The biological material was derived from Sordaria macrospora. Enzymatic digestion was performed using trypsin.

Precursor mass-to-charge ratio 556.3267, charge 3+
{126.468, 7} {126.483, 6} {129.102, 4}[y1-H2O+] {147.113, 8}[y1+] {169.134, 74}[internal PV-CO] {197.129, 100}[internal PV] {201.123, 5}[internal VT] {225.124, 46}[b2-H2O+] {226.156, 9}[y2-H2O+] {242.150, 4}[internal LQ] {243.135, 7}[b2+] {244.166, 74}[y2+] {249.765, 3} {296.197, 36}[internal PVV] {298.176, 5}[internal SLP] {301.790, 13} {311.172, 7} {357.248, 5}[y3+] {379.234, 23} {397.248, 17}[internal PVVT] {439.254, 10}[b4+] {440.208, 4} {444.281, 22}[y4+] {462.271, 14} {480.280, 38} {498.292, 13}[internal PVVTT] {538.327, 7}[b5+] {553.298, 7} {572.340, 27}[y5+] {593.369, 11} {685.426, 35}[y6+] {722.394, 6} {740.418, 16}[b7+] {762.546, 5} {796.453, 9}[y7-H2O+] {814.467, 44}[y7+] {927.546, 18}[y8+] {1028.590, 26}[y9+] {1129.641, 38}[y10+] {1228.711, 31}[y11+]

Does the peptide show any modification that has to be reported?
Yes, namely acetylation on the N-terminus.

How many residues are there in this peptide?
15 residues.

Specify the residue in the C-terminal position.
Lysine, K.

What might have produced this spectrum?
(+42.01)-SIPVVTTIELQSLPK, 99%

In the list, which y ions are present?
y1, y2, y3, y4, y5, y6, y7, y8, y9, y10 and y11.

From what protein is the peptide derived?
Phosphoribosylaminoimidazole-succinocarboxamide synthase (SMACR_02892, A0A8S8ZIL8), residues 2 to 16.

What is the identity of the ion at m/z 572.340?
The peak at m/z 572.340 comes from y5+, that is, the last 5 residues (QSLPK), charge 1+.